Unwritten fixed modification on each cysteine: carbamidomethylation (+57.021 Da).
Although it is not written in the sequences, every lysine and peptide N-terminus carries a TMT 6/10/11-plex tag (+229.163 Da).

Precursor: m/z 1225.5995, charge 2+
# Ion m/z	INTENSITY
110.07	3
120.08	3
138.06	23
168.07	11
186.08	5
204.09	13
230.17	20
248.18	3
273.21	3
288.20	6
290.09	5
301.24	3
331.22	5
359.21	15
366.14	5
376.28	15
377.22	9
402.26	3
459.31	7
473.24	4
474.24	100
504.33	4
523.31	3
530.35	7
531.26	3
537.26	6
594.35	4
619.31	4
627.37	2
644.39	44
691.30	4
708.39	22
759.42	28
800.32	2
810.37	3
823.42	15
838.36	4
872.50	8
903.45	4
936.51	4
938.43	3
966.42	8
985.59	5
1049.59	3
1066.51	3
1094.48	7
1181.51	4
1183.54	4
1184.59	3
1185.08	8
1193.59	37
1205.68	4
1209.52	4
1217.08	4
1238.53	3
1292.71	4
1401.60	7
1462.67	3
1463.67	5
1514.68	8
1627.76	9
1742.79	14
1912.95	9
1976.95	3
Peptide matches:
  EN(deam)GCFQQSGYLLN(deam)NAM(ox)K | 90%
Chemical formula: C99[13C]8H166N24[15N]2O35S2 | Calculated monoisotopic mass: 2449.1659 Da | Mass error: +7.5 ppm | Intensity explained: 75% | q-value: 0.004 | Protein match: Pregnancy zone protein (Pzp, Q61838) | Protein positions: 1089-1105 | Order not fixed by the main ion series: none
Peak assignments: 120.08 [immonium F], 230.17 [cleaved tag], 331.22 [a1], 359.21 [b1], 376.28 [y1], 459.31 [y2-CH4SO], 474.24 [b2], 523.31 [y2], 530.35 [y3-CH4SO], 531.26 [b3], 594.35 [y3], 644.39 [y4-CH4SO], 691.30 [b4], 708.39 [y4], 759.42 [y5-CH4SO], 810.37 [a5], 823.42 [y5], 838.36 [b5], 872.50 [y6-CH4SO], 936.51 [y6], 938.43 [a6], 966.42 [b6], 985.59 [y7-CH4SO], 1049.59 [y7], 1094.48 [b7], 1181.51 [b8], 1193.59 [precursor-CH4SO^2], 1205.68 [y9-CH4SO], 1217.08 [precursor-NH3^2], 1238.53 [b9], 1292.71 [y10-CH4SO], 1401.60 [b10], 1514.68 [b11], 1627.76 [b12], 1742.79 [b13], 1912.95 [y15-CH4SO], 1976.95 [y15]

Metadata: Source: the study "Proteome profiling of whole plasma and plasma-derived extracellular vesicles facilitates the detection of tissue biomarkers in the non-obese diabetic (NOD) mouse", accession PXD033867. In terms of species, the sample is from Mus musculus. Plasma from pre-diabetic NOD mice (a type 1 diabetes model) was profiled as whole depleted plasma and as plasma-derived extracellular vesicle fractions. The aim was to test whether parallel analysis increases proteome depth and helps find tissue-enriched proteins. Recorded for this sample: strain: NOD; fraction: HiRIEF fraction 02. The digesting enzyme was trypsin. The fragmentation method was HCD, and the measurements were made on Q Exactive HF.